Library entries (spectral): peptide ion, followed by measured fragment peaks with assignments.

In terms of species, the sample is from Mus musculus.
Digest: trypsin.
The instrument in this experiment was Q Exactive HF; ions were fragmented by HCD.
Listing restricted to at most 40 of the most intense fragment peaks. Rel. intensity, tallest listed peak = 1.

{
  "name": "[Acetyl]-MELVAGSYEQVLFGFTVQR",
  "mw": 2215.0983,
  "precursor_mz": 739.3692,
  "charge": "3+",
  "mz_array": [101.071,102.055,104.053,120.081,120.540,129.102,130.086,133.086,136.076,137.145,146.063,174.058,175.119,187.144,223.107,228.132,233.163,243.134,254.211,270.206,290.113,293.113,303.100,388.189,402.246,416.184,421.170,488.255,503.292,515.252,636.258,650.362,707.381,735.324,854.451,967.535,1066.599,1183.542,1194.651,1314.959],
  "intensity_array": [0.10,0.34,0.10,0.31,0.07,0.06,0.06,0.10,0.32,0.06,0.23,0.60,0.19,0.07,0.06,0.06,0.06,0.11,0.08,0.08,0.08,0.13,1.00,0.21,0.08,0.78,0.07,0.08,0.18,0.35,0.08,0.13,0.60,0.07,0.72,0.57,0.23,0.07,0.12,0.07],
  "annotation": ["imm Q","imm E","imm M","imm F","","","","","imm Y","","a1","b1","y1","","","internal-QV","","internal-EL","","","","internal-YE","b2","a3","y3","b3","internal-YEQ","","y4","b4","","y5","y6","","y7","y8","y9","","y10",""]
}
Match probability: 99%

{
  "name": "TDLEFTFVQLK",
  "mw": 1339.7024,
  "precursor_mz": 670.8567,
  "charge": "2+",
  "mz_array": [101.071,102.055,110.071,120.081,129.066,129.102,130.086,136.076,147.113,171.076,189.087,201.123,215.138,217.081,228.134,229.118,240.098,243.133,249.123,251.150,260.197,284.160,303.177,330.165,364.232,370.244,371.227,375.201,388.254,413.203,432.219,487.323,561.261,634.393,662.310,735.438,882.504,993.536,1011.544,1124.629],
  "intensity_array": [0.15,0.11,0.29,1.00,0.25,0.42,0.11,0.35,0.20,0.29,0.30,0.17,0.22,0.81,0.17,0.13,0.10,0.32,0.18,0.10,0.15,0.14,0.17,0.27,0.09,0.17,0.21,0.11,0.21,0.10,0.09,0.17,0.17,0.27,0.12,0.40,0.55,0.11,0.21,0.14],
  "annotation": ["imm Q","imm E","","imm F","","y1-H2O","y1-NH3","","y1","","a2","internal-DL-CO","internal-LE-CO","b2","internal-VQ","internal-DL","","internal-LE","internal-FT","","y2","","","b3","","y3-H2O","y3-NH3","internal-FVQ","y3","","","y4","","y5","","y6","y7","y8-H2O","y8","y9"]
}
Match probability: 99%

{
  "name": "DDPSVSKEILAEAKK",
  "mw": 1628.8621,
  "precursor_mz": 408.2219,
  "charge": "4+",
  "mz_array": [102.055,110.071,113.060,120.081,129.054,129.102,130.086,131.070,136.075,143.045,147.112,149.081,157.097,159.076,159.113,167.081,185.055,185.092,185.128,187.096,187.107,197.128,200.139,203.066,205.107,216.134,223.117,231.061,275.206,279.143,297.155,310.220,346.244,353.179,475.286,531.310,546.324,659.408,741.408,901.530],
  "intensity_array": [0.14,0.19,0.17,0.24,0.31,1.00,0.23,0.68,0.08,0.11,0.25,0.38,0.12,0.07,0.17,0.11,0.69,0.18,0.10,0.11,0.07,0.14,0.16,0.28,0.17,0.14,0.12,0.17,0.08,0.11,0.08,0.07,0.13,0.09,0.10,0.09,0.29,0.17,0.06,0.10],
  "annotation": ["imm E","","","","","y1-H2O","y1-NH3","","","","y1","","","","","","","","","","","","","a2","","","","b2","y2","","","","y3","","y4","","y5","y6","","y8"]
}
Match probability: 99%

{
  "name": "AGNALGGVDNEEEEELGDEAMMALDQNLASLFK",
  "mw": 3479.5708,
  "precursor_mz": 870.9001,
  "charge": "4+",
  "mz_array": [101.071,102.055,104.053,120.081,129.102,130.086,147.113,173.055,201.086,218.149,241.082,242.149,243.108,259.092,294.181,302.098,311.170,314.145,319.139,373.134,382.208,399.233,410.203,427.229,494.296,565.333,623.314,678.416,792.460,903.491,916.505,920.519,998.446,1035.545,1127.491,1148.629,1219.665,1228.662,1256.534,1350.708],
  "intensity_array": [0.18,0.65,0.52,0.59,0.51,0.25,0.51,0.20,0.18,0.23,0.39,0.18,0.46,0.61,0.58,0.20,0.22,0.59,0.17,0.21,0.36,0.20,0.24,0.37,0.73,0.42,0.40,0.22,0.37,0.17,0.21,0.31,0.17,1.00,0.21,0.76,0.62,0.30,0.21,0.44],
  "annotation": ["a2","imm E","imm M","imm F","y1-H2O","y1-NH3","y1","internal-GD","internal-EA","","internal-EE-H2O","internal-ALG","b3","internal-EE","y2","internal-GDE","","b4","","internal-NEE","","a5","b5-NH3","b5","y4","y5","b8-NH3","y6","y7","y8-NH3","","y8","b11","y9","b12","y10","y11","","b13","y12"]
}
Match probability: 99%

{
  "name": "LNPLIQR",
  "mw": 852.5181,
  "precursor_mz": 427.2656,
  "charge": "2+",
  "mz_array": [101.060,102.055,110.071,113.060,120.081,129.055,129.102,130.086,131.070,136.075,141.102,143.118,147.112,149.081,158.092,171.112,175.119,183.113,183.149,187.097,187.143,194.081,205.107,211.107,211.144,223.117,228.134,230.150,261.132,279.143,303.177,313.703,353.180,416.261,456.292,529.344,584.387,626.397,685.433,740.439],
  "intensity_array": [0.07,0.05,0.08,0.15,0.08,0.38,0.51,0.09,1.00,0.08,0.06,0.24,0.06,0.41,0.05,0.07,0.22,0.25,0.18,0.19,0.05,0.05,0.16,0.17,0.09,0.09,0.16,0.10,0.15,0.18,0.07,0.06,0.08,0.27,0.47,0.23,0.05,0.89,0.17,0.05],
  "annotation": ["","","","","","","","","","","","","","","y1-NH3","","y1","","","","","","","b2-NH3","","","b2","","","","y2","y5++","","y3","","y4","","y5","","y6"]
}
Match probability: 99%